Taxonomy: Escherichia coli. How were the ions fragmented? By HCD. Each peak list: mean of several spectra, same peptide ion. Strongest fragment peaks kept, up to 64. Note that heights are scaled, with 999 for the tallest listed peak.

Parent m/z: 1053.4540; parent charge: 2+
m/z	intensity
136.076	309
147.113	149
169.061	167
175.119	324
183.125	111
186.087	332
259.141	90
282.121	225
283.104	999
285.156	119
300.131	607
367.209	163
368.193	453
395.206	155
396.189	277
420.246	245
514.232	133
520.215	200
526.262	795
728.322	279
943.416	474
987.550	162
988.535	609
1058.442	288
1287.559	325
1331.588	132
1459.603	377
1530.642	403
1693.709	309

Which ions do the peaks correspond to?
mz,ion
175.119,y1 +R
526.262,y4 +SYT
728.322,y6 +SD
943.416,y8 +TN
1058.442,y9 +N(deam)
1287.559,y11 +TQ
1459.603,y13 +GD
1530.642,y14 +A
1693.709,y15 +Y
186.087,b2 +QG
300.131,b3 +N
259.141,y2-NH3
169.061,b2-NH3
282.121,b3-H2O
283.104,b3-NH3
395.206,b4-H2O
396.189,b4-NH3
285.156,internal-GNL
136.076,Y immonium

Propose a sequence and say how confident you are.
QGNLYAGDTQN(deam)TNSDSYTR 95%

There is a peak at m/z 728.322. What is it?
The peak at m/z 728.322 is the ion y6, which here means the last 6 residues (SDSYTR), charge 1+.

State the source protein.
Ferrienterobactin receptor (fepA, P05825), residues 278 to 296.

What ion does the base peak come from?
That peak, m/z 283.104, is b3-NH3: the first 3 residues (QGN), charge 1+ after loss of ammonia.